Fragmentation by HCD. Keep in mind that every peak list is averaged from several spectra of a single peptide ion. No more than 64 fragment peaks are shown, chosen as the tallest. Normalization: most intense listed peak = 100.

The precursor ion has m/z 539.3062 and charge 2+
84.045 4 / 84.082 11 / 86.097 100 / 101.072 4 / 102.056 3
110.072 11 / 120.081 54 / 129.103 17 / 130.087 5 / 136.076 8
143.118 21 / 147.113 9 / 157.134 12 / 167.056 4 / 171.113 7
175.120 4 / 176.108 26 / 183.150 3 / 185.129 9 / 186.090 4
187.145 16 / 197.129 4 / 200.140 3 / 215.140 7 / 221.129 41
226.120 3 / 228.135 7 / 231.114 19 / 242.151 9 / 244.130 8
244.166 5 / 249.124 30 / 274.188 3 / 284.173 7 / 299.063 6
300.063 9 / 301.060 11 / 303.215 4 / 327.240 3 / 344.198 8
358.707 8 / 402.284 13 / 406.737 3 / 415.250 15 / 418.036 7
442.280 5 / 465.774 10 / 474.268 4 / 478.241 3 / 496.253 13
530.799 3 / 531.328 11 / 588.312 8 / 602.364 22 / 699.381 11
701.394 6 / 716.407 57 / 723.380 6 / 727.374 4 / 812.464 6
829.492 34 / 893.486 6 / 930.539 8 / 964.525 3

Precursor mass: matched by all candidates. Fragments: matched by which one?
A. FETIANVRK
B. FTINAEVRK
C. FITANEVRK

B
In terms of matched b and y ions, the counts are 5 for A, 12 for B and 8 for C.

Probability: 99%
Fragment annotation: 84.045 immonium E-H2O; 84.082 immonium K-NH3; 86.097 immonium L/I; 102.056 immonium E; 120.081 immonium F; 129.103 y1-H2O; 130.087 y1-NH3; 147.113 y1; 186.090 int. NA; 187.145 int. TI-CO; 197.129 int. TI-H2O; 200.140 int. IN-CO; 215.140 int. TI; 221.129 a2; 228.135 int. IN; 231.114 b2-H2O; 249.124 b2; 303.215 y2; 344.198 b3-H2O; 358.707 y6^2; 402.284 y3; 406.737 y7-NH3^2; 415.250 y7^2; 465.774 y8^2; 530.799 precursor-NH3^2; 531.328 y4; 602.364 y5; 699.381 y6-NH3; 716.407 y6; 812.464 y7-NH3; 829.492 y7; 930.539 y8